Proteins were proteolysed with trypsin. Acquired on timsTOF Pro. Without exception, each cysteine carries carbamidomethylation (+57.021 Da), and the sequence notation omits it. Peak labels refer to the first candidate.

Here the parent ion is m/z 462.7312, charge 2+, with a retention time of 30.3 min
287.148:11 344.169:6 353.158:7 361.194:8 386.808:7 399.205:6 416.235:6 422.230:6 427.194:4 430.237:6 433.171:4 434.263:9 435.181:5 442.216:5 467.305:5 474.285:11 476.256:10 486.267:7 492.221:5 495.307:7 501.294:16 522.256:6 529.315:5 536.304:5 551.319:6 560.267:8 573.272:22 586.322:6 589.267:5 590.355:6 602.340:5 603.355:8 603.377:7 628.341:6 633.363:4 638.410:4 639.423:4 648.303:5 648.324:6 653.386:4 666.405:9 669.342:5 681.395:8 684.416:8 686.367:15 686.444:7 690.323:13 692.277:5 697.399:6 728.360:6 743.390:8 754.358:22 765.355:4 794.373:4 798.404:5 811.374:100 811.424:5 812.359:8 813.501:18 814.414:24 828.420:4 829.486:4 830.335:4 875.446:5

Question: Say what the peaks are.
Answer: 433.171 (y(4)-H2O), 474.285 (b(4)), 669.342 (b(6)-NH3), 686.367 (b(6)), 743.390 (b(7)), 754.358 (y(6)), 811.374 (y(7))

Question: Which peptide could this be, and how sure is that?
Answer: LGFRPDGY
Estimated confidence: 0.99

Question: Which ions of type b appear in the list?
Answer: b4, b6 and b7.